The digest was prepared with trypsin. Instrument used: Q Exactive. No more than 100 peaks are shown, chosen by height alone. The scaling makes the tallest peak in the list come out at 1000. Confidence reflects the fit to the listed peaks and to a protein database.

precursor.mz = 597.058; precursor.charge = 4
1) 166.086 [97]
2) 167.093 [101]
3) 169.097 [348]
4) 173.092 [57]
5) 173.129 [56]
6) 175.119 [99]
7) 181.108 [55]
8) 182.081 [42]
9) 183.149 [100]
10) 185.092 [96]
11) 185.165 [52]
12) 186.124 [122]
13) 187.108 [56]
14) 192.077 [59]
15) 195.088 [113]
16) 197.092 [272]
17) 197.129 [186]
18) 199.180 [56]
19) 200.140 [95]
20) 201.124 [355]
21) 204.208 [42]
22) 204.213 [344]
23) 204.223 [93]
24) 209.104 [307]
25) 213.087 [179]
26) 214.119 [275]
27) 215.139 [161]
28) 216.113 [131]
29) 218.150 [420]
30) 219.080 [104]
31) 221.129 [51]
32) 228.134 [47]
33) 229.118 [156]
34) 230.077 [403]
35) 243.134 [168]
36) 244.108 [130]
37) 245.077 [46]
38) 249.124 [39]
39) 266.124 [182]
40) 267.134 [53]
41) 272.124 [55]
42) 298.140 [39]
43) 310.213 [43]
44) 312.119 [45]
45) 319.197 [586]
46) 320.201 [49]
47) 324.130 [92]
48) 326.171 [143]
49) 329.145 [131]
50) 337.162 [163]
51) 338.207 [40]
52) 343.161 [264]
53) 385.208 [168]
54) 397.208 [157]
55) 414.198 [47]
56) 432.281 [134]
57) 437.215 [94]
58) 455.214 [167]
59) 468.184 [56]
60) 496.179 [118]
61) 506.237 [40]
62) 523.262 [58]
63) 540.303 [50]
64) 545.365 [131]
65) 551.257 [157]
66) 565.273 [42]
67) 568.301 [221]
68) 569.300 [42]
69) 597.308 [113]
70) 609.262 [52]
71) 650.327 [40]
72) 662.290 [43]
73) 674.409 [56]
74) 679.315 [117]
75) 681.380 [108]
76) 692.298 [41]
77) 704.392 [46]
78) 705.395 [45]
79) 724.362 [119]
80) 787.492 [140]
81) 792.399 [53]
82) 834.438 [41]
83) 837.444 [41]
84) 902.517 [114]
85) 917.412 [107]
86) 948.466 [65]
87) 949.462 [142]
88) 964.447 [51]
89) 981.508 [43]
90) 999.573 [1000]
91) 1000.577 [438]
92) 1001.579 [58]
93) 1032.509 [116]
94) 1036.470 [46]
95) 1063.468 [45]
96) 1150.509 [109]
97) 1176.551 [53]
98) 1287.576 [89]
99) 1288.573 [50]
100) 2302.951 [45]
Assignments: [(186.124, "a2"), (197.092, "b2-NH3"), (200.140, "y2-H2O"), (201.124, "y2-NH3"), (214.119, "b2"), (218.150, "y2"), (312.119, "b3-NH3"), (319.197, "y3"), (320.201, "y3 13C"), (324.130, "int. EGH"), (326.171, "int. PDI"), (329.145, "b3"), (337.162, "int. AHQ"), (343.161, "int. NDL"), (414.198, "int. NDLA"), (432.281, "y4"), (437.215, "int. DLAH"), (455.214, "int. PDIE"), (545.365, "y5"), (568.301, "int. PDIEL"), (569.300, "int. PDIEL 13C"), (650.327, "b6"), (674.409, "y6"), (681.380, "int. PDIELI"), (787.492, "y7"), (902.517, "y8"), (999.573, "y9"), (1000.577, "y9 13C"), (1001.579, "y9 13C2")]
Assignment: VNDLAHQLGDEGHPDIELITAK - firm, 99%
Mods: none; Formula: C103H165N29O36; Backbone bonds with an ion: 11 of 21; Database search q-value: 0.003